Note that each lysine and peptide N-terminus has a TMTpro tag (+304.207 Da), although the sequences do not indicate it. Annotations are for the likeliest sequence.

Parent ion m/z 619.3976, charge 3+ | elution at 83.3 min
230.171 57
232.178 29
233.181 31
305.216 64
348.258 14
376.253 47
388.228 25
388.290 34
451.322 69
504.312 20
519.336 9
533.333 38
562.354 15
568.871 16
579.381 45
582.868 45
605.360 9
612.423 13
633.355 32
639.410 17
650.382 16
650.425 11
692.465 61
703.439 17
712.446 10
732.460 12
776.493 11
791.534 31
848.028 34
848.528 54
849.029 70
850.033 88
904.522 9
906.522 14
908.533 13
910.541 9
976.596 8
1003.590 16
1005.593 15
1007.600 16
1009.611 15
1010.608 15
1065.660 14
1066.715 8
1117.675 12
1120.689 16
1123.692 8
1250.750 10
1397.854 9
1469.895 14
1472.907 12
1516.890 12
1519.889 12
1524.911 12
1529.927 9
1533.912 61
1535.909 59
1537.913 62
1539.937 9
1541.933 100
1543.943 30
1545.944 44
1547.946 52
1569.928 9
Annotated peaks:
y1 +K	451.322
y2 +Q	579.381
y3 +L	692.465
y4 +V	791.534
y5++ +K	612.423
b1 +A	376.253
b2 +Q	504.312
b3 +E	633.355
b4 +K	1065.660
b4++	533.333
b5++ +V	582.868
b6++ +L	639.410
b7++ +Q	703.439
y2-NH3	562.354
y7-NH3++	732.460
a1	348.258
a3	605.360
whole tag	305.216
Top candidate: AQEKVLQK
Posterior probability: 0.99
Other candidates: -
Formula: C65[13C]21H149N15[15N]6O22
Theoretical neutral mass: 1855.1713 Da
Precursor mass error: -0.2 ppm
Measured neutral mass: 1855.171 Da
Order not fixed by the main ion series: none

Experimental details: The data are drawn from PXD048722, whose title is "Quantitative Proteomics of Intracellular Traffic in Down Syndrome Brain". The sample material stems from Mus musculus. Experimental condition: strain: Ts65Dn x B6C3F1 offspring; material: cerebral cortex synaptic fraction; extract: Triton-insoluble synaptic fraction. Digestion of the proteins employed trypsin. Spectra were acquired on Orbitrap Fusion.